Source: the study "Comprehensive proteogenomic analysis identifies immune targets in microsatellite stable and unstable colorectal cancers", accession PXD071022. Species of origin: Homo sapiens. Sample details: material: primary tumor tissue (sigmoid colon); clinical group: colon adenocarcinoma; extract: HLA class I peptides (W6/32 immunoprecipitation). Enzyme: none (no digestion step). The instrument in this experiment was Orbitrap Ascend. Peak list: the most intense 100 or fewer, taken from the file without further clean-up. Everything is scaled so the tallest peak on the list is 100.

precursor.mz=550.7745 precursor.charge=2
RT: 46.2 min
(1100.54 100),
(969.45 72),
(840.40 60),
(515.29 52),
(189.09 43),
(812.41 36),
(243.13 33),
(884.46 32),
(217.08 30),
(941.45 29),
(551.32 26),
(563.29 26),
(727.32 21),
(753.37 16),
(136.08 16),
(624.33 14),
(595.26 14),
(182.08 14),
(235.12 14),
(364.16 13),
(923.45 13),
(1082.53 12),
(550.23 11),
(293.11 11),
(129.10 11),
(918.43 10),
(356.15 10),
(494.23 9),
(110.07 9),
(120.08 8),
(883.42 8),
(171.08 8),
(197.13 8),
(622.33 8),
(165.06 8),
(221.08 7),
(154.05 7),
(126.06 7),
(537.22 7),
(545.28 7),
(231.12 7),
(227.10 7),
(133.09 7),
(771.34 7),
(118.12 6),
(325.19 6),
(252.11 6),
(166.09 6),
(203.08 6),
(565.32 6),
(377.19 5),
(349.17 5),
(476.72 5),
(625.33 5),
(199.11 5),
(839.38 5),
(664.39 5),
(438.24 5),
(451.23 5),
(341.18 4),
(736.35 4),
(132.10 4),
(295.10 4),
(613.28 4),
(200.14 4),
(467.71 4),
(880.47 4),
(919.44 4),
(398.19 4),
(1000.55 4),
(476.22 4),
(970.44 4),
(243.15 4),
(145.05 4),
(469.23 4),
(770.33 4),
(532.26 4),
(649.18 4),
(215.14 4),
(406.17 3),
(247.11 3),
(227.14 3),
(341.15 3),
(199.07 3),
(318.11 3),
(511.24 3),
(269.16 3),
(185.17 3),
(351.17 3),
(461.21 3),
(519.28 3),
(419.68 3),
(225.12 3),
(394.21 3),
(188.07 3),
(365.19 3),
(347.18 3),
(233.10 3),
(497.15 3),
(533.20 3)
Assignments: 132.10 [y1+]; 884.46 [y7+]; 217.08 [b2+]; 476.22 [b4+]; 613.28 [b5+]; 727.32 [b6+]; 364.16 [b6++]; 840.40 [b7+]; 969.45 [b8+]; 243.13 [y2-H2O+]; 199.07 [b2-H2O+]; 595.26 [b5-H2O+]; 476.72 [b8-NH3++]; 189.09 [a2+]; 812.41 [a7+]; 941.45 [a8+]; 1100.54 [p+]; 365.19 [internal-HNL]; 494.23 [internal-HNLE]; 511.24 [internal-MKHN]; 110.07 [imm H]
Peptide: SEMKHNLEL
ID confidence: 99%
Formula: C46H77N13O16S
Mass error: +1.1 ppm
Explained intensity: 49%
Cleavages seen: 6 of 8
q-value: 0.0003
Observed mass: 1099.534 Da
Order not fixed by the main ion series: S1-E2, M3-K4